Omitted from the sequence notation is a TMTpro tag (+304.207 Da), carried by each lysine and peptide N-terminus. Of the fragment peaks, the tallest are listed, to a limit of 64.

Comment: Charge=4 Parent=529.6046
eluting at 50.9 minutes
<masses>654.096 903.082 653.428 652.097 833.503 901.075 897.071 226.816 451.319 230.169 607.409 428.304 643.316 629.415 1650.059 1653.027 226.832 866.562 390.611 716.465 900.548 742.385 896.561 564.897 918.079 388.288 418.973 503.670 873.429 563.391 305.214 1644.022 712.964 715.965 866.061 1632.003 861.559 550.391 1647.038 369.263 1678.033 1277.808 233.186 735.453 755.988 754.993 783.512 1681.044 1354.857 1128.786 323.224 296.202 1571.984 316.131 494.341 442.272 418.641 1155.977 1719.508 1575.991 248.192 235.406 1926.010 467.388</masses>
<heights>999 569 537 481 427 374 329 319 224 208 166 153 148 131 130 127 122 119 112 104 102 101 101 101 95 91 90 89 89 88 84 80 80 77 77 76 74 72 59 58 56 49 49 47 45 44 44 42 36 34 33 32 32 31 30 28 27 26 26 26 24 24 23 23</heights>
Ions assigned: 451.319: y1, 550.391: y2, 607.409: y3, 833.503: y5, 369.263: b1^2, 390.611: b2^3, 428.304: b3^3, 503.670: b5^3, 783.512: b6^2, 305.214: whole tag
First choice: KKLPEGVK
Posterior probability: 0.98
Modified residues: only the fixed ones | Calculated monoisotopic mass: 2114.3933 Da | Error: -1.9 ppm | Share of listed intensity explained: 17% | Backbone bonds with an ion: 6 of 7 | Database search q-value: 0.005

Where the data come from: The sample was digested using trypsin. Instrument | Orbitrap Fusion Lumos.